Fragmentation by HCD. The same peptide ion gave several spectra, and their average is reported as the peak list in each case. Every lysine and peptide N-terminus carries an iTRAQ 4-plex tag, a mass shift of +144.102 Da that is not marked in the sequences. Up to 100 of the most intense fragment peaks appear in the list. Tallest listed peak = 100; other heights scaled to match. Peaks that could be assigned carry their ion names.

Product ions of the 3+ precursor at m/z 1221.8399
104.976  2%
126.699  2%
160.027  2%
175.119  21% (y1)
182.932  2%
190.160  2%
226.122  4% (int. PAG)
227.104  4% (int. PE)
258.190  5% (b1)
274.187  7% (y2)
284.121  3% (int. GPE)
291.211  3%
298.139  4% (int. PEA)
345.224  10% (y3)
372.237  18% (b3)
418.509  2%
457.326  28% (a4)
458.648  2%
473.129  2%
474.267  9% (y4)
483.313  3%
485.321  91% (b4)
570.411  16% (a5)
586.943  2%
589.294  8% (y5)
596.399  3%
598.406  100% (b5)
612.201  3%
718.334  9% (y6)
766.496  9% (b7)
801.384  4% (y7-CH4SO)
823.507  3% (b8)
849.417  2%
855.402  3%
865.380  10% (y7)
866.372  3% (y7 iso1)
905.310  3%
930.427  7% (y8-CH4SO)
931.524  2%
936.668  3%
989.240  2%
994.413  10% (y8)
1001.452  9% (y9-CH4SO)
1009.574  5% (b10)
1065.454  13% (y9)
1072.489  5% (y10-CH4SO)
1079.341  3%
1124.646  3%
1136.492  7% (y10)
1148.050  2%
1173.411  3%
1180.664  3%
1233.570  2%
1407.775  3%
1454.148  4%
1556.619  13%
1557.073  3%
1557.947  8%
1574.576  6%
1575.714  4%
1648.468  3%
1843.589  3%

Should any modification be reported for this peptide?
Yes, specifically phosphorylation on T16, phosphorylation on S19 and oxidation on M27.

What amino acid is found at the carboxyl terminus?
The residue is arginine (R).

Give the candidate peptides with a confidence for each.
LGGLLPAGGENGPEAT(ph)DVS(ph)DEDEAAEM(ox)EDEAVR
Certainty: 99%
Other possibilities: none close

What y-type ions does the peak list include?
y1, y2, y3, y4, y5, y6, y7, y8, y9 and y10.